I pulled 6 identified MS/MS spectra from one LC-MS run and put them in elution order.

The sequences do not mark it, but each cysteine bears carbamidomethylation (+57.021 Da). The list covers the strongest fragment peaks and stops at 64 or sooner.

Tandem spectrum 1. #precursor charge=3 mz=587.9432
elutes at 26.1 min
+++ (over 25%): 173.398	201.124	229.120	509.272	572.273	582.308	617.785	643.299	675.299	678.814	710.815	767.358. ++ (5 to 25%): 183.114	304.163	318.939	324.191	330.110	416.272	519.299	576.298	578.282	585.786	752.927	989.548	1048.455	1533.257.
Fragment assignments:
710.815,y12²⁺
675.299,y11²⁺
767.358,y13²⁺
201.124,a2
643.299,y11-CH4SO²⁺
617.785,y10²⁺
678.814,y12-CH4SO²⁺
229.120,b2
1048.455,y8
585.786,y10-CH4SO²⁺
304.163,y2
324.191,b3-H2O
Leading candidate: EVIADSVELM(ox)M(ox)HAER
Assignment confidence: 90%
Backbone bonds with an ion: 6 of 14 | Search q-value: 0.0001 | From protein: Dihydroxy-acid dehydratase (ilvD, A0A0D8FWM1) | Residues the ladder does not order: E1-V2, S6-V7, E8-A13, E14-R15

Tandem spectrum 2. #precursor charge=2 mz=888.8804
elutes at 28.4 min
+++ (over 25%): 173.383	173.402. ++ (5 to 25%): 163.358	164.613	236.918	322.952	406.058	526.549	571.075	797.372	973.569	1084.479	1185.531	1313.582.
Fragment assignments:
1084.479,y10
1313.582,y13
1185.531,y11
797.372,y7
Leading candidate: SM(ox)QTGATDATSAFMEGR
Assignment confidence: 90%
Backbone bonds with an ion: 4 of 16 | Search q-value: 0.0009 | From protein: SCP-2 sterol transfer family protein (FEAC_01520, A0A0D8FY64) | Residues the ladder does not order: S1-T4, G5-A6, D8-T10, S11-R17

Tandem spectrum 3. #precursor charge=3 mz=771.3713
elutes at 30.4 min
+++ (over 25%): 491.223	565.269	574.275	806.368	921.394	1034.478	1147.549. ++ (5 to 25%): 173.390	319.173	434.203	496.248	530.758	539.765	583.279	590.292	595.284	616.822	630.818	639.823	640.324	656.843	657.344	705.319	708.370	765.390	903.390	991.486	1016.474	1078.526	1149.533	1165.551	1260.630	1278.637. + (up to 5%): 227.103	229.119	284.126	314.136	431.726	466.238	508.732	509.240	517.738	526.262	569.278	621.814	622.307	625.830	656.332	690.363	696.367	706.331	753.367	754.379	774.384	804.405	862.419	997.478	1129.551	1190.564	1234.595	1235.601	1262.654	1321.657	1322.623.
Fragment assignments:
921.394,y9
1034.478,y10
1147.549,y11
806.368,y8
491.223,y5
708.370,b7
1278.637,b13
590.292,y6
496.248,b10²⁺
765.390,b8
1165.551,b12
630.818,b13-H2O²⁺
705.319,y7
991.486,b10
319.173,y3
903.390,y9-H2O
1016.474,y10-H2O
539.765,b11²⁺
583.279,b12²⁺
1260.630,b13-H2O
530.758,b11-H2O²⁺
640.324,b13²⁺ isotope
595.284,b6
639.823,b13²⁺
1078.526,b11
434.203,y4
1129.551,y11-H2O
1235.601,y12 isotope
431.726,b9²⁺
517.738,y10²⁺
508.732,y10-H2O²⁺
1234.595,y12
997.478,b20²⁺
314.136,internal PES
284.126,internal GPE
696.367,b14²⁺
804.405,b16²⁺
690.363,b7-H2O
229.119,internal ID
466.238,b5
227.103,internal PE
Leading candidate: IGSHAEIGPESSLIDTDVGDGSR
Assignment confidence: 99%
Backbone bonds with an ion: 16 of 22 | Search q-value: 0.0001 | From protein: Bifunctional protein GlmU (glmU2, A0A0D8FUV3) | Residues the ladder does not order: I1-A5, G21-R23

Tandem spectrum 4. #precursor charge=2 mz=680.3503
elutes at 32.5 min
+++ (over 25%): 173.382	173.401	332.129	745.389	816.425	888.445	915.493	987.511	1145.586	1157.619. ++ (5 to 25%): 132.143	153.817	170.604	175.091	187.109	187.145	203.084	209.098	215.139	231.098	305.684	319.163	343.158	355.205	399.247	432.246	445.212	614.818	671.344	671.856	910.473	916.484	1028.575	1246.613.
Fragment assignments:
816.425,y7
915.493,y8
332.129,b3
745.389,y6
1157.619,y10
445.212,b4
1028.575,y9
175.091,a2
671.344,p-H2O²⁺
203.084,b2
Leading candidate: AMEIVANEVDLR
Assignment confidence: 90%
Backbone bonds with an ion: 5 of 11 | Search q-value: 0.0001 | From protein: Carbamoyl phosphate synthase large chain (carB, A0A0D8FSU5) | Residues the ladder does not order: A1-M2, N7-R12

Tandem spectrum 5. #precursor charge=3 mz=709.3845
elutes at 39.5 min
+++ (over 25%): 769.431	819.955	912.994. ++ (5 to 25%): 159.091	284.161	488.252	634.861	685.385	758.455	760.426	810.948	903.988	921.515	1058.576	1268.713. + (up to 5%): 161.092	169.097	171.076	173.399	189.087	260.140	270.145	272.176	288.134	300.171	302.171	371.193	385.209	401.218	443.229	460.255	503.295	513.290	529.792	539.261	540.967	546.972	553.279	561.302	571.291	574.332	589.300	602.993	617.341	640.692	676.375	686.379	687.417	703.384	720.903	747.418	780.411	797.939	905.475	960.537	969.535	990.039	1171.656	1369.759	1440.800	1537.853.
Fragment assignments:
769.431,y15²⁺
819.955,y16²⁺
912.994,y17²⁺
1268.713,y12
284.161,b3-H2O
634.861,y12²⁺
921.515,y9
903.988,y17-H2O²⁺
685.385,y13²⁺
758.455,y8
760.426,y15-H2O²⁺
488.252,b4
1058.576,y10
810.948,y16-H2O²⁺
159.091,W immonium
969.535,y18²⁺
589.300,b5
529.792,y10²⁺
189.087,b2
571.291,b5-H2O
703.384,p-H2O³⁺
300.171,internal IW
288.134,internal WT
270.145,internal TPA
302.171,b3
574.332,y6
1537.853,y15
687.417,y7
720.903,y14²⁺
1369.759,y13
401.218,internal TIW
460.255,a4
503.295,y5
617.341,internal PATPLH
371.193,internal TPAT
561.302,a5
676.375,y13-H2O²⁺
171.076,b2-H2O
960.537,y18-H2O²⁺
272.176,internal IW-CO
161.092,a2
1171.656,y11
260.140,internal WT-CO
169.097,internal PA
1440.800,y14
Leading candidate: STIWTPATPLHYALATGGLR
Assignment confidence: 99%
Backbone bonds with an ion: 14 of 19 | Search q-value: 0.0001 | From protein: Ycf48-like protein (FEAC_23920, A0A0D8FUA9) | Residues the ladder does not order: S1-T2, T16-R20

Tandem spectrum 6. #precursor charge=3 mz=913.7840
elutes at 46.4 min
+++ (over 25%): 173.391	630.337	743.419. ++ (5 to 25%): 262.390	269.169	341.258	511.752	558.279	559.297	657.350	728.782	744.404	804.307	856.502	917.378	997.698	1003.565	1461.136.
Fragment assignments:
743.419,y7
630.337,y6
559.297,y5
1003.565,y9
856.502,y8
558.279,b5
657.350,b6
Leading candidate: VTEDIVYLTADEEEEFIIAQANAR
Assignment confidence: 90%
Backbone bonds with an ion: 7 of 23 | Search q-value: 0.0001 | From protein: DNA-directed RNA polymerase subunit beta (rpoB, A0A0D8FWV3) | Residues the ladder does not order: V1-I5, Y7-E15, Q20-R24

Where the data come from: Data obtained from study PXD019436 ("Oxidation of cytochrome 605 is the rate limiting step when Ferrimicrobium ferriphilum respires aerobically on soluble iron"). Organism: Ferrimicrobium acidiphilum DSM 19497. Experimental condition: run type: fraction series; strain: DSM 19497; material: cells; fraction: basic reverse phase fraction 06. The peptides come from proteins digested with trypsin. Instrument: Orbitrap Fusion; fragmentation: HCD.